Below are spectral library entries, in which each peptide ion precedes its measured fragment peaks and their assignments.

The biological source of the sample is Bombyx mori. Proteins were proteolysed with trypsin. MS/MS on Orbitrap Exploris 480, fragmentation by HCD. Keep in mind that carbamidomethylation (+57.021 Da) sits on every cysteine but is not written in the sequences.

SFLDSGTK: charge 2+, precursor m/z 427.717
102.055 : 8
110.072 : 14
110.097 : 6
112.087 : 3
119.082 : 3
120.081 : 50 <imm. F>
128.107 : 18
129.066 : 9
129.102 : 27 <y1-H2O>
130.087 : 14 <y1-NH3>
136.076 : 28
147.113 : 24 <y1>
158.093 : 4
162.092 : 10
173.129 : 4
175.072 : 4 <int DS-CO>
175.119 : 21
195.186 : 13
197.129 : 34
203.067 : 5 <int DS>
207.113 : 100 <a2>
215.139 : 14
219.114 : 4
223.181 : 49
225.124 : 5
233.166 : 4
235.108 : 16 <b2>
247.108 : 7
248.161 : 5 <y2>
251.177 : 8
262.140 : 12
265.119 : 8
305.185 : 5 <y3>
346.691 : 6
347.169 : 3
356.709 : 3
392.215 : 23 <y4>
404.738 : 9
406.206 : 6
409.210 : 5
413.253 : 3
452.226 : 3
474.284 : 5
489.233 : 3 <y5-H2O>
496.243 : 7
498.209 : 3
507.247 : 34 <y5>
585.313 : 3
586.298 : 4
595.323 : 11
602.319 : 5 <y6-H2O>
603.322 : 43
611.267 : 13
611.369 : 4
612.263 : 4
620.328 : 50 <y6>
624.336 : 3
627.249 : 6
692.375 : 4
698.290 : 6
707.372 : 8
716.408 : 4
740.412 : 8
767.396 : 3 <y7>
Probability correct: 99%